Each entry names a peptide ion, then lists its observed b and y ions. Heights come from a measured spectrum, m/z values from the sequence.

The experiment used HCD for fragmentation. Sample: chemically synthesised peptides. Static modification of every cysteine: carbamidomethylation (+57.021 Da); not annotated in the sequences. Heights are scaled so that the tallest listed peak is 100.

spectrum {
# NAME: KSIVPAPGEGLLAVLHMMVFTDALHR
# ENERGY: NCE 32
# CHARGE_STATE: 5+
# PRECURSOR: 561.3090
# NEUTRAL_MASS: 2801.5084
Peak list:
175.119[11.1] y1
248.653[9.7] y4 2+
263.173[23.4] b5 2+
312.178[15.4] y2
329.218[5.7] b3
356.690[12.4] y6 2+
425.262[15.8] y3
428.287[91.7] b4
430.225[8.1] y7 2+
453.222[7.4] y11 3+
496.299[21.9] y4
523.939[7.9] y13 3+
545.279[5.2] y9 2+
547.618[12.6] y14 3+
585.313[10.6] y15 3+
596.377[100.0] b6
610.799[8.6] y10 2+
611.326[34.2] y5
679.329[24.5] y11 2+
712.374[36.2] y6
735.871[12.5] y12 2+
736.387[46.1] y20 3+
750.451[8.2] b8
785.405[13.1] y13 2+
820.924[29.1] y14 2+
859.442[22.1] y7
877.466[29.6] y15 2+
936.515[8.1] b10
958.510[13.7] y8
962.518[13.2] y17 2+
1055.550[5.5] y19 2+
1089.551[7.2] y9
1220.591[7.3] y10
}

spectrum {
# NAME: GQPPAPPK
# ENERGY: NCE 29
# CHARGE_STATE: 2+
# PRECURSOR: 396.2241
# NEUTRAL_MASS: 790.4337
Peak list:
147.113[4.0] y1
186.087[37.0] b2
244.166[4.3] y2
255.158[4.9] y5 2+
303.684[61.6] y6 2+
341.218[35.5] y3
412.255[4.9] y4
509.308[16.3] y5
606.361[100.0] y6
}

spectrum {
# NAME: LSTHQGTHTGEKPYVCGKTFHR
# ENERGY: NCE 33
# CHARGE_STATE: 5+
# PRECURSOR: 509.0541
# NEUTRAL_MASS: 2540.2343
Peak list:
175.119[56.2] y1
201.123[24.0] b2
280.651[16.5] y4 2+
288.144[10.6] b8 3+
312.178[36.7] y2
422.213[43.3] y10 3+
431.712[11.9] b8 2+
453.224[46.0] y7 2+
459.246[56.2] y3
482.236[12.9] b9 2+
502.758[25.4] y8 2+
560.294[74.8] y4
560.616[23.4] y14 3+
575.268[27.1] b11 2+
584.290[27.2] y9 2+
606.302[14.9] y15 3+
632.816[100.0] y10 2+
639.315[19.3] b12 2+
658.992[23.1] y17 3+
696.864[16.6] y11 2+
701.678[17.5] y18 3+
725.358[13.5] b7
745.410[31.9] y6
747.364[13.9] y19 3+
761.385[12.1] y12 2+
789.896[26.0] y13 2+
840.420[23.4] y14 2+
905.441[26.3] y7
}

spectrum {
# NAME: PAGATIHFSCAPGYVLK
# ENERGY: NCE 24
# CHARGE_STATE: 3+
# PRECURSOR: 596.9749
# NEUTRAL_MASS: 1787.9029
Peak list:
147.113[13.9] y1
169.097[41.9] b2
226.119[6.1] b3
260.197[14.9] y2
297.156[7.1] b4
324.677[55.1] b7 2+
338.705[5.6] y6 2+
359.265[4.5] y3
398.203[31.9] b5
398.211[31.9] b8 2+
441.727[16.1] b9 2+
454.239[1.8] y8 2+
497.755[3.3] y9 2+
511.287[8.7] b6
521.742[10.2] b10 2+
522.329[0.9] y4
557.261[15.1] b11 2+
571.289[9.4] y10 2+
605.787[1.2] b12 2+
634.298[10.0] b13 2+
639.819[18.2] y11 2+
648.346[13.4] b7
676.403[28.1] y6
696.361[4.5] y12 2+
715.830[14.3] b14 2+
746.884[10.2] y13 2+
747.440[9.8] y7
765.364[9.5] b15 2+
782.403[5.3] y14 2+
810.914[100.0] y15 2+
821.906[1.3] b16 2+
846.432[77.7] y16 2+
907.471[10.7] y8
994.503[22.7] y9
1113.515[3.6] b11
1141.571[14.9] y10
1278.630[3.4] y11
1430.652[1.1] b14
}

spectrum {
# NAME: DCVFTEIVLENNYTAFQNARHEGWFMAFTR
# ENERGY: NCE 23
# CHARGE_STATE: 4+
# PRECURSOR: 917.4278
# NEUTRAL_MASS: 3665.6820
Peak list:
175.119[4.6] y1
276.065[93.5] b2
375.133[77.4] b3
522.202[22.1] b4
623.249[10.7] b5
752.292[10.7] b6
772.381[4.0] y6
821.047[12.9] y20 3+
864.061[34.1] y21 3+
865.376[22.0] b7
901.756[57.8] y22 3+
934.778[65.8] y23 3+
949.449[5.8] y15 2+
964.444[14.7] b8
972.473[46.2] y24 3+
984.968[8.6] y16 2+
1015.482[49.0] y8
1015.487[49.0] y25 3+
1035.492[12.8] y17 2+
1049.170[70.2] y26 3+
1077.529[6.9] b9
1098.193[100.0] y27 3+
1117.023[11.2] y18 2+
1131.215[37.0] y28 3+
1231.066[16.5] y20 2+
1295.588[11.1] y21 2+
1352.130[18.2] y22 2+
1401.664[8.6] y23 2+
}

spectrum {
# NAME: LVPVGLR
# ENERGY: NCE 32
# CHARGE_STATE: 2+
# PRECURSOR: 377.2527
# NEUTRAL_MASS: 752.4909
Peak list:
175.119[17.6] y1
213.160[9.0] b2
222.650[0.2] y4 2+
271.176[46.9] y5 2+
288.203[1.6] y2
345.224[62.6] y3
444.293[56.8] y4
541.346[100.0] y5
640.414[0.9] y6
}

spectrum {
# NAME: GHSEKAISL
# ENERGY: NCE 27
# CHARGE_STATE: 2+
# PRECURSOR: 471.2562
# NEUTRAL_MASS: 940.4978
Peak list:
110.071[1.3] H immonium
132.102[15.8] y1
195.088[100.0] b2
219.134[81.3] y2
282.120[14.4] b3
305.651[3.6] b6 2+
332.218[3.5] y3
362.193[25.9] b7 2+
403.255[1.3] y4
405.709[29.4] b8 2+
411.162[5.4] b4
442.745[18.6] y8 2+
531.350[5.9] y5
539.257[10.2] b5
610.294[31.6] b6
660.393[13.7] y6
723.378[61.1] b7
747.425[88.1] y7
810.410[13.4] b8
}

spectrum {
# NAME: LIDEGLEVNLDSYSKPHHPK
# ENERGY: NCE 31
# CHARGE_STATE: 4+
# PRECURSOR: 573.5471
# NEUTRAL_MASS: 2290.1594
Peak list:
147.113[66.4] y1
227.175[58.4] b2
244.166[87.3] y2
342.202[15.8] b3
381.224[17.4] y3
528.266[54.0] b5
540.783[49.4] y9 2+
598.296[93.8] y10 2+
615.336[71.6] y5
641.350[15.9] b6
654.838[64.6] y11 2+
711.860[100.0] y12 2+
761.394[62.1] y13 2+
770.393[43.1] b7
825.915[42.8] y14 2+
830.463[18.3] y7
1080.558[17.4] y9
1195.585[13.4] y10
}

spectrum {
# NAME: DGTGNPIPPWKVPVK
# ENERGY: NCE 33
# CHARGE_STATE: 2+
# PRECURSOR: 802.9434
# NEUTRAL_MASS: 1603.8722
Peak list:
147.113[13.6] y1
246.181[6.5] y2
274.103[5.7] b3
331.125[2.1] b4
343.234[26.0] y3
442.302[6.5] y4
445.168[13.0] b5
475.795[15.4] y8 2+
542.221[8.2] b6
655.305[10.1] b7
853.529[7.8] y7
950.582[100.0] y8
1160.719[18.9] y10
1262.653[6.1] b12
}

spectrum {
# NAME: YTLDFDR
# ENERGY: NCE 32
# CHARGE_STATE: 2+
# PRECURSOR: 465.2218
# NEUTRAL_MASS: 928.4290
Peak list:
175.119[30.6] y1
265.118[18.6] b2
290.146[3.9] y2
437.214[52.4] y3
552.241[52.0] y4
665.325[100.0] y5
766.373[55.9] y6
}

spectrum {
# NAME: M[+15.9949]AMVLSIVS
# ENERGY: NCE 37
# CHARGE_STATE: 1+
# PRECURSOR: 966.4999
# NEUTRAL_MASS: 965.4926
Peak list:
205.118[1.2] y2
219.080[70.8] b2
350.120[100.0] b3
449.189[17.8] b4
562.273[2.3] b5
649.305[0.9] b6
}

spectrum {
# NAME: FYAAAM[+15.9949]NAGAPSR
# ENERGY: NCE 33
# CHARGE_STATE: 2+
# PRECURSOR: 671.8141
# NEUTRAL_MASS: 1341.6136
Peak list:
175.119[11.0] y1
262.151[3.5] y2
311.139[100.0] b2
359.204[68.8] y3
382.176[64.0] b3
410.193[6.0] y8 2+
430.241[14.2] y4
445.711[5.1] y9 2+
453.213[10.5] b4
481.230[3.6] y10 2+
487.262[74.0] y5
516.748[4.4] y11 2+
524.250[4.4] b5
558.299[32.3] y6
598.280[2.4] y12 2+
671.286[1.7] b6
672.342[60.4] y7
785.329[0.8] b7
819.378[35.8] y8
856.366[1.7] b8
890.415[45.8] y9
961.452[45.5] y10
984.424[0.7] b10
1032.489[55.7] y11
1195.552[2.8] y12
}

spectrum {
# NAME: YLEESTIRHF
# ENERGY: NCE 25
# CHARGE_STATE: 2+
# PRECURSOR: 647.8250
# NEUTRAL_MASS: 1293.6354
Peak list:
166.086[11.0] y1
277.155[44.7] b2
303.145[16.1] y2
406.197[15.2] b3
445.230[6.0] y7 2+
459.246[15.4] y3
496.756[2.5] b8 2+
509.751[42.3] y8 2+
535.240[9.5] b4
565.285[22.1] b9 2+
566.293[29.9] y9 2+
572.330[9.9] y4
673.378[13.0] y5
760.410[42.8] y6
889.453[49.4] y7
992.505[17.6] b8
1018.495[100.0] y8
1131.579[9.1] y9
}